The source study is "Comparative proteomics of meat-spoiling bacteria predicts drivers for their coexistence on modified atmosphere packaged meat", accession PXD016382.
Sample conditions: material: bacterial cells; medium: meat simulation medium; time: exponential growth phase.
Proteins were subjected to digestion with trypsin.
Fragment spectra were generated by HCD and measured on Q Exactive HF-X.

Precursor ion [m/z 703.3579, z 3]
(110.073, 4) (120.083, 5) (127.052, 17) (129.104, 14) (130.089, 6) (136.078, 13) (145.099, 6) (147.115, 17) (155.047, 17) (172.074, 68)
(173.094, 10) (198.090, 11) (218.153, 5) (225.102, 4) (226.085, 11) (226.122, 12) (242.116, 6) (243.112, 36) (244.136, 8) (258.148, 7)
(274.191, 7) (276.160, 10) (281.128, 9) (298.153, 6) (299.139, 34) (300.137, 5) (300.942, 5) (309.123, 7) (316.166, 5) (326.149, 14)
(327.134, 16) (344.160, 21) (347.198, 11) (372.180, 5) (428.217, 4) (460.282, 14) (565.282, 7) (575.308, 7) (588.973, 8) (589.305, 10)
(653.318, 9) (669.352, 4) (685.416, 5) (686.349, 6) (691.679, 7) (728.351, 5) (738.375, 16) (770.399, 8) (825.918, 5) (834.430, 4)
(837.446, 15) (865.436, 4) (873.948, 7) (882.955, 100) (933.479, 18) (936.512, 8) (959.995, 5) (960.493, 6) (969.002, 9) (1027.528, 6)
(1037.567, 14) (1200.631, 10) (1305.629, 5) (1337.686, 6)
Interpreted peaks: y1+ = 147.115, y2+ = 276.160, y3+ = 347.198, y4+ = 460.282, y5+ = 575.308, y6+ = 738.375, y7+ = 837.446, y8+ = 936.512, y9+ = 1037.567, y10+ = 1200.631, y11+ = 1337.686, y11++ = 669.352, y13++ = 770.399, y14++ = 834.430, y15++ = 882.955, y16++ = 933.479, y17++ = 969.002, b2+ = 172.074, b3+ = 243.112, b4+ = 344.160, y1-H2O+ = 129.104, y1-NH3+ = 130.089, y2-H2O+ = 258.148, y14-NH3++ = 825.918, y15-H2O++ = 873.948, y17-H2O++ = 959.995, y17-NH3++ = 960.493, b2-NH3+ = 155.047, b3-H2O+ = 225.102, b3-NH3+ = 226.085, b4-H2O+ = 326.149, b4-NH3+ = 327.134, a4+ = 316.166, internal AT-CO = 145.099, internal AT = 173.094, internal PQ = 226.122, internal TPQT = 428.217, internal PQTTH = 565.282, internal PQTTHY = 728.351, immonium H = 110.073, immonium Y = 136.078
Leading candidate: GNATPQTTHYTVVYDLAEK
ID confidence: 99%
Chemical formula: C93H142N24O32; Explained intensity: 75%; Cleavages seen: 16 of 18; Protein match: Choloylglycine hydrolase family protein (RAK27_09090, A0AAW9K201); Protein positions: 265-283; Species: Carnobacterium maltaromaticum; Measured neutral mass: 2107.052 Da; Order taken from the database: G1-N2